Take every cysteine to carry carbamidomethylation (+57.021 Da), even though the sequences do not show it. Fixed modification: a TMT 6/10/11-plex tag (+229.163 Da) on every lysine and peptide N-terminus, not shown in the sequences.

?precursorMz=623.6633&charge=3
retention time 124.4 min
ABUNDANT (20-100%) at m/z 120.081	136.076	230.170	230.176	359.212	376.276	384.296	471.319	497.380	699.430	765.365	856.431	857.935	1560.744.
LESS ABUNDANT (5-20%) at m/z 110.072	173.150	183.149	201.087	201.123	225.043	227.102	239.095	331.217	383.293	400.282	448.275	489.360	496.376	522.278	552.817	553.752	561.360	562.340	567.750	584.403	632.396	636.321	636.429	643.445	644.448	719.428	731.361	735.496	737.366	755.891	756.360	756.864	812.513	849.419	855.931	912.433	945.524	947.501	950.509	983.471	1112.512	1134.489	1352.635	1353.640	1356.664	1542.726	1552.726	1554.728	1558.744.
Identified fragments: {"y1 +K": 376.276, "y2 +L": 489.360, "y3 +F": 636.429, "y4 +V": 735.496, "y7++ +FAE[Cation:Na]": 552.817, "y10++ +YNE": 755.891, "b1 +E": 359.212, "b2 +Y": 522.278, "b3 +N": 636.321, "b4 +E": 765.365, "b5 +F": 912.433, "b6 +A": 983.471, "b7 +E[Cation:Na]": 1134.489, "a1": 331.217, "a4": 737.366, "imm F": 120.081, "imm Y": 136.076, "tag ion": 230.170}
Match: EYNEFAEVFLK with a sodium ion in place of a proton (+21.982 Da); the site is not settled 90%
Source protein: Importin-7 (IPO7, O95373) | Location: 284-294 | Organism: Homo sapiens | Observed mass: 1867.968 Da

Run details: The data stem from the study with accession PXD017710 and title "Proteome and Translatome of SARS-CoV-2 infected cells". The biological material was derived from Homo sapiens. Recorded for this sample: run type: fraction series; material: cells; fraction: 4. Cleavage enzyme: trypsin. Spectra were acquired by HCD fragmentation; the instrument was Q Exactive HF.